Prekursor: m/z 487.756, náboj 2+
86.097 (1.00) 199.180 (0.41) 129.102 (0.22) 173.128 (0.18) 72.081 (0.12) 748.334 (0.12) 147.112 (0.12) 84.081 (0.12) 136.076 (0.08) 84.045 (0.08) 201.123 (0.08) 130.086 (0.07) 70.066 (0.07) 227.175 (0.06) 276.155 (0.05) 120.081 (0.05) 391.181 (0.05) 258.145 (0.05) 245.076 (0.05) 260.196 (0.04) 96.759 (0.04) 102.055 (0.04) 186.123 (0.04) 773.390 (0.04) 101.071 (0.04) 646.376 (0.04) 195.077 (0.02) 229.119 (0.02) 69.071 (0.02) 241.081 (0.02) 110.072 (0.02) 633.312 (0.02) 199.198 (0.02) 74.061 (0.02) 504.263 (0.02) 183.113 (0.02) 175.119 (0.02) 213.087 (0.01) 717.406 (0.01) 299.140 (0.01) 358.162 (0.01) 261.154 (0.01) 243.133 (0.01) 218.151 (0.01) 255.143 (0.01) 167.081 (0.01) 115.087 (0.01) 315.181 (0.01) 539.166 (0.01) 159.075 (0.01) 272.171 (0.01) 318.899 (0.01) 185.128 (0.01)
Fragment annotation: 86.097 imm(L/I), 199.180 a2+, 129.102 y1-H2O+, 748.334 y6+, 147.112 y1+, 84.081 imm(K-NH3), 84.045 imm(E-H2O), 201.123 internal ID-CO, 130.086 y1-NH3+, 227.175 b2+, 276.155 y2+, 391.181 y3+, 258.145 y2-H2O+, 245.076 internal DE, 102.055 imm(E), 229.119 internal ID, 633.312 y5+, 504.263 y4+, 358.162 internal IDE, 243.133 internal EI
Call: LIDEIDEK
Estimated confidence: 80%
Not ruled out: LLDEIDEK - 15%
These differ only by I and L, which have the same mass.
Neutral mass: 973.497 Da

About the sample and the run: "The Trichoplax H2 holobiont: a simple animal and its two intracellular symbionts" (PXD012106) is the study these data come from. The sample is from Trichoplax sp. H2. Experimental condition: material: whole animals. The enzyme used for digestion was trypsin. MS2 spectra: HCD, acquired on Q Exactive.